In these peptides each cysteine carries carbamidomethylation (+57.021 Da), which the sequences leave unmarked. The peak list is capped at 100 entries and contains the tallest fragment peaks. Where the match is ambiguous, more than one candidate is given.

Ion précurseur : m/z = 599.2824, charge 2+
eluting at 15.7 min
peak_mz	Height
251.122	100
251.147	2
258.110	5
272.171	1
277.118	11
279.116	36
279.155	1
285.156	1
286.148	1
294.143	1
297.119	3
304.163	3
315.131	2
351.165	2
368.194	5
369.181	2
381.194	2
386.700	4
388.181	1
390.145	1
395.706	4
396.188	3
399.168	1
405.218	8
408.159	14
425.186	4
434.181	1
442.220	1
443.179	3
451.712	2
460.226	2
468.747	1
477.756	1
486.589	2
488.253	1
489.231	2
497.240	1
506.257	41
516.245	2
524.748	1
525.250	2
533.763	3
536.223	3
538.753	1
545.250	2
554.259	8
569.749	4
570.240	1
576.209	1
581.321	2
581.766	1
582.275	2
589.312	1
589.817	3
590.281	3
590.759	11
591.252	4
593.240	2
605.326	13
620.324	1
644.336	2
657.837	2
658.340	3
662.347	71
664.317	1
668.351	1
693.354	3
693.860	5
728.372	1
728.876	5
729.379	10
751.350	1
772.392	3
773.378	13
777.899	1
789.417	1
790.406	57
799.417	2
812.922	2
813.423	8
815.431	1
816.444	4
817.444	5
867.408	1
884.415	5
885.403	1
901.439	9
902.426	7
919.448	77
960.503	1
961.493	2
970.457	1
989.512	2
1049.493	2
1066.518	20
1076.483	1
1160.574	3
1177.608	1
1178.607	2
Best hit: MFEQGVTTER - 0.99
Mods: none
Theoretical neutral mass: 1196.5496 Da
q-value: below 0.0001
Peak assignments:
304.163: y2+
506.257: y4+
605.326: y5+
662.347: y6+
790.406: y7+
395.706: y7++
919.448: y8+
460.226: y8++
1066.518: y9+
533.763: y9++
279.116: b2+
408.159: b3+
536.223: b4+
593.240: b5+
286.148: y2-H2O+
388.181: y3-NH3+
489.231: y4-NH3+
644.336: y6-H2O+
772.392: y7-H2O+
773.378: y7-NH3+
386.700: y7-H2O++
901.439: y8-H2O+
902.426: y8-NH3+
451.712: y8-NH3++
1049.493: y9-NH3+
525.250: y9-NH3++
390.145: b3-H2O+
576.209: b5-NH3+
251.122: a2+
590.281: parent-H2O++
258.110: internal-EQ
277.118: internal-FE
285.156: internal-QGV
297.119: internal-EQG-H2O
315.131: internal-EQG

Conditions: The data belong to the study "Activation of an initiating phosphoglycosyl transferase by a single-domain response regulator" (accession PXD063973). This sample is of Myxococcus xanthus DK 1622 origin. Protease for the digest: trypsin. Run on Orbitrap Exploris 480, fragmented with HCD.